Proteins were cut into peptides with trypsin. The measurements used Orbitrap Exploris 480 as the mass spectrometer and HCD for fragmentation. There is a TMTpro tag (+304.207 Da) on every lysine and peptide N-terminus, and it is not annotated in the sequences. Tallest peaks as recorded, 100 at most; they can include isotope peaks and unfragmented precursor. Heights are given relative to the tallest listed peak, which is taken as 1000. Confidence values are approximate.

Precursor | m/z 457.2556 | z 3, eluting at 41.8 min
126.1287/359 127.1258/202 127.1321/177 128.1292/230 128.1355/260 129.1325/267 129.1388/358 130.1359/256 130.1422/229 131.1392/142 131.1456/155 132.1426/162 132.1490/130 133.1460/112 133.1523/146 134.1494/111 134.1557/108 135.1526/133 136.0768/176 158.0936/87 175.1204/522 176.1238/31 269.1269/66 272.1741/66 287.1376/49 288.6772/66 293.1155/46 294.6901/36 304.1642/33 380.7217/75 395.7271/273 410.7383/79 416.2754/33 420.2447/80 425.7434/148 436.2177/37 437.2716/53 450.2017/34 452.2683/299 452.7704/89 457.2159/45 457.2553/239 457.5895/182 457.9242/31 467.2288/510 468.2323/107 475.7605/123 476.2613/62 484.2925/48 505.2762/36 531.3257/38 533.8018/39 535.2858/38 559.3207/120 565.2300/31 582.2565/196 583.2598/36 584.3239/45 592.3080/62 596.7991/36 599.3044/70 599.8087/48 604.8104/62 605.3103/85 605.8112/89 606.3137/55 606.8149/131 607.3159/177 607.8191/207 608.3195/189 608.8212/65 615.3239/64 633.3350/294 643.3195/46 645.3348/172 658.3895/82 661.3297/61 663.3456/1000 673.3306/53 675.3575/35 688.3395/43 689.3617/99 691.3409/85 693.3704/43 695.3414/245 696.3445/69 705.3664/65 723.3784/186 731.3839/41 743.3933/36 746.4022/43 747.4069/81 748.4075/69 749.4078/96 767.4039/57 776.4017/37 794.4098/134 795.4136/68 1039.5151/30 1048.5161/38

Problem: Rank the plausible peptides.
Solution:
#1 DRVLDYER, probability 0.99

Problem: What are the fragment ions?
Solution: y1 175.1204 | y3 467.2288 | reporter 126.1287 | reporter 129.1388 | b5²⁺ 452.2683 | reporter 129.1325 | reporter 128.1355 | reporter 130.1359 | y5 695.3414 | prec³⁺ 457.2553 | reporter 128.1292 | reporter 130.1422 | reporter 127.1258 | y4 582.2565 | prec³⁺ iso1 457.5895 | reporter 127.1321 | Imm-Y 136.0768 | reporter 132.1426 | reporter 131.1456 | reporter 133.1523 | reporter 131.1392 | y6 794.4098 | reporter 135.1526 | reporter 132.1490 | y7²⁺ 475.7605 | b2-NH3 559.3207 | reporter 133.1460 | reporter 134.1494 | reporter 134.1557 | y3 iso1 468.2323 | b5²⁺ iso1 452.7704 | y1-NH3 158.0936 | b3-NH3 658.3895 | b1 420.2447 | y5 iso1 696.3445 | y6 iso1 795.4136 | b2²⁺ 288.6772 | y7²⁺ iso1 476.2613 | y2-NH3 287.1376 | internal RVLD 484.2925 | b6²⁺ 533.8018 | y6-H2O 776.4017 | y4 iso1 583.2598 | y3-NH3 450.2017 | y2 304.1642 | y4-NH3 565.2300 | y1 iso1 176.1238 | prec³⁺ iso2 457.9242

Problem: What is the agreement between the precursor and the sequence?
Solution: We calculate m/z 457.2513, so the error is +9.3 ppm.

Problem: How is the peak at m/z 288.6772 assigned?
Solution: m/z: 288.6772 | Ion: b2²⁺ | Description: the first 2 residues (DR), charge 2+

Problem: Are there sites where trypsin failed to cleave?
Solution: It contains 1, located after R2.